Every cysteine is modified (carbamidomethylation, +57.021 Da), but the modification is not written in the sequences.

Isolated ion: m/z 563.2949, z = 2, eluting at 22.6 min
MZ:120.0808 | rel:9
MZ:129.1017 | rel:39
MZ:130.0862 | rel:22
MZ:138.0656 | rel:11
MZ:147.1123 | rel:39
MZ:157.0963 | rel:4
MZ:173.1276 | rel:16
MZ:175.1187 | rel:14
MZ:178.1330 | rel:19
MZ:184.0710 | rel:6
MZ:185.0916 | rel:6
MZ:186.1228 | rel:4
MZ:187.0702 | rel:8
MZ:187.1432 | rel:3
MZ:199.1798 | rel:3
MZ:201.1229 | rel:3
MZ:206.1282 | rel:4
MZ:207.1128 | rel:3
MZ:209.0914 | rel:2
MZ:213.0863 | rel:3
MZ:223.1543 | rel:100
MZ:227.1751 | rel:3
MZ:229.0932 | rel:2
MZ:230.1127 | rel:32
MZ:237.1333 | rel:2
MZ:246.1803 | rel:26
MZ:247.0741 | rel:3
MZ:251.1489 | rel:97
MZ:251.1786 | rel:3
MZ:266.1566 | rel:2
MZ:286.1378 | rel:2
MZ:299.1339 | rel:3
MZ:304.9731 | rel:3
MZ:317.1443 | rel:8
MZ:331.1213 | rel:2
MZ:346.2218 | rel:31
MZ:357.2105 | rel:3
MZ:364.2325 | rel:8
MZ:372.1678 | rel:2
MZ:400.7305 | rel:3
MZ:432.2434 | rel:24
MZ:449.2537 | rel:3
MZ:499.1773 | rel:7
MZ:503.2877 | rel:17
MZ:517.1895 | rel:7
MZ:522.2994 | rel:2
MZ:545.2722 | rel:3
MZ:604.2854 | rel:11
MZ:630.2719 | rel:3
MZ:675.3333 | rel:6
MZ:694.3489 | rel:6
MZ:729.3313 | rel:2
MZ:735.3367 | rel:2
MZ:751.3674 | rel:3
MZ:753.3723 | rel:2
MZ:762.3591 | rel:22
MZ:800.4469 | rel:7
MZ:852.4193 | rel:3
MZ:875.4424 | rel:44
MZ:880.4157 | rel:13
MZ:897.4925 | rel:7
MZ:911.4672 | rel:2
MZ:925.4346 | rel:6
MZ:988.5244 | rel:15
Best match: HLLSAGDGEVK 99%
Mods: none | Molecular formula: C48H80N14O17 | Calculated mass: 1124.5826 Da | Intensity explained: 72% | Bond coverage: 9 of 10 | Protein: THO complex subunit 6 homolog (Thoc6, Q5U4D9) | Residues: 88-98 | Taxon: Mus musculus | Order not fixed by the main ion series: G6-D7
Marked peaks: 129.10 [y1-H2O] | 130.09 [y1-NH3] | 147.11 [y1] | 173.13 [LS-CO internal] | 187.07 [GE internal] | 199.18 [LL-CO internal] | 201.12 [LS internal] | 223.15 [a2] | 227.18 [LL internal] | 246.18 [y2] | 251.15 [b2] | 286.14 [GEV internal] | 331.12 [SAGD internal] | 346.22 [b3-H2O] | 357.21 [y3-H2O] | 364.23 [b3] | 432.24 [y4] | 522.30 [b5] | 604.29 [y6] | 675.33 [y7] | 694.35 [b7] | 751.37 [b8] | 762.36 [y8] | 852.42 [a9] | 875.44 [y9] | 880.42 [b9] | 988.52 [y10]

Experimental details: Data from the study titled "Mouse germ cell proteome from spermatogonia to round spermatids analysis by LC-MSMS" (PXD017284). The sample was taken from Mus musculus. The sample: material: male germ cells; fraction: fraction 1. Cleavage enzyme: trypsin. Precursors were fragmented using HCD; instrument: Q Exactive HF.